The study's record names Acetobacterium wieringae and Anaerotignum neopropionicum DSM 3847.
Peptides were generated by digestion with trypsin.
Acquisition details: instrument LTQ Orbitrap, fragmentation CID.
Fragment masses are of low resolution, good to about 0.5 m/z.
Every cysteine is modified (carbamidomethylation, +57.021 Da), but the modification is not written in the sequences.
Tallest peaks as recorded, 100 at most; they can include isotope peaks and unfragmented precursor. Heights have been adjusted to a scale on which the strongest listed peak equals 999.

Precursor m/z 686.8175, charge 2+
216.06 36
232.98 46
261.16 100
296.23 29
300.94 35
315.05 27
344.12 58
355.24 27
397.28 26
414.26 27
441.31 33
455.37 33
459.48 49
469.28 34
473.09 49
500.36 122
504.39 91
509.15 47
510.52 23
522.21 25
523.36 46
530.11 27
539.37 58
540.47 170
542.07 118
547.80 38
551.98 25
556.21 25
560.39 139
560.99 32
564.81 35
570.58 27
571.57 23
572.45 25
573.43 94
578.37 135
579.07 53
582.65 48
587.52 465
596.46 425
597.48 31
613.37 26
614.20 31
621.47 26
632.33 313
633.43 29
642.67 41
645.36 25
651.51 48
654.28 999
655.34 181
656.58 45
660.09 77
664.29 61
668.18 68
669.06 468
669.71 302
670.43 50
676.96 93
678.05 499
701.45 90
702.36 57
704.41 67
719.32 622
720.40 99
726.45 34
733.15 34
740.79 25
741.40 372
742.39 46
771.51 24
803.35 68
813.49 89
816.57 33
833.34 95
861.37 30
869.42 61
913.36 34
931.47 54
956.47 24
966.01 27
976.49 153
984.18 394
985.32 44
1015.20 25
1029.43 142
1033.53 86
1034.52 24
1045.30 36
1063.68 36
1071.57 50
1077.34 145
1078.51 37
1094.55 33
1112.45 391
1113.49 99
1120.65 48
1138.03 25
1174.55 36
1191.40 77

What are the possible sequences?
KTNPVEGSYTNY 90%

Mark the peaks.
678.05 [precursor-18^2+] | 596.46 [b11^2+] | 540.47 [b5] | 976.49 [b9] | 1077.34 [b10] | 1029.43 [y9] | 560.39 [y4] | 833.34 [y7] | 813.49 [b8] | 704.41 [y6] | 344.12 [b3] | 523.36 [b5-17] | 1078.51 [b10 13C] | 1174.55 [b11-17] | 726.45 [b7] | 441.31 [b4] | 296.23 [y2] | 397.28 [y3]

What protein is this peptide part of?
Histidine biosynthesis bifunctional protein HisIE (hisE, A0A1F2PIS8, Acetobacterium wieringae), residues 129 to 140.

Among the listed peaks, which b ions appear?
b3, b4, b5, b7, b8, b9, b10 and b11.